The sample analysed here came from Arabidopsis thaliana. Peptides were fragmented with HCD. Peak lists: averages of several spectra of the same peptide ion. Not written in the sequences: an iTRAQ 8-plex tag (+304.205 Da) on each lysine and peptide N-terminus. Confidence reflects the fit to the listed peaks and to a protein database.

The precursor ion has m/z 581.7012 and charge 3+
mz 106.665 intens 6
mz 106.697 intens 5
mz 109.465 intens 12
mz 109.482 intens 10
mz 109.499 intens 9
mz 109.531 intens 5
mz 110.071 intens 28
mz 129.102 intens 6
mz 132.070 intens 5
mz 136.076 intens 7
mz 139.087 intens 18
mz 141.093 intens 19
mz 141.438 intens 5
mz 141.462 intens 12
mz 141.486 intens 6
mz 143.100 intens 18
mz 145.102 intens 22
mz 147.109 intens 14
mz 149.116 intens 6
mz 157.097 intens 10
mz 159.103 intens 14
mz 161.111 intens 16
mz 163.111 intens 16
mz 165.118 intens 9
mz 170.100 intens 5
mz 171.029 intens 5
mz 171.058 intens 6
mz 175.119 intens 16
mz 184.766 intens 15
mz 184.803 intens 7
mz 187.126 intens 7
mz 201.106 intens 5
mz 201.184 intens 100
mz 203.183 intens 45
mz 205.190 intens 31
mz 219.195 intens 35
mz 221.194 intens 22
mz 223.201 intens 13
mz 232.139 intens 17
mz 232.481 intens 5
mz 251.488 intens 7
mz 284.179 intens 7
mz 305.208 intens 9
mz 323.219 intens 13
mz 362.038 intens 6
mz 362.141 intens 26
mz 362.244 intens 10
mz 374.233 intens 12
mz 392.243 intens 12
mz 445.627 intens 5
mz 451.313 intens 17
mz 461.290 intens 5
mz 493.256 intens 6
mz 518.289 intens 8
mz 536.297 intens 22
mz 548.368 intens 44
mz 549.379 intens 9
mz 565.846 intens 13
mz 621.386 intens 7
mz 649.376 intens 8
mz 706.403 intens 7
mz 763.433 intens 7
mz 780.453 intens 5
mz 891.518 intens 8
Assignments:
| m/z | ion |
|---|---|
| 451.313 | y1 +K |
| 548.368 | y2 +P |
| 392.243 | b1 +S |
| 536.297 | b3 +SG |
| 649.376 | b4 +I |
| 706.403 | b5 +G |
| 763.433 | b6 +G |
| 518.289 | b3-18 |
| 621.386 | a4 |
| 305.208 | whole tag |
| 549.379 | y2+i |
Ranking:
1. SSGIGGKPK [strong]
Formula: C56[13C]21H135N20[15N]3O21
Calculated monoisotopic mass: 1742.0818 Da
Share of listed intensity explained: 17%
Bonds covered: 7 of 8
Source protein: Small ribosomal subunit protein uS5c (rps5, P93014)
Residues: 131-139
Stretches of unproven order: S2-G3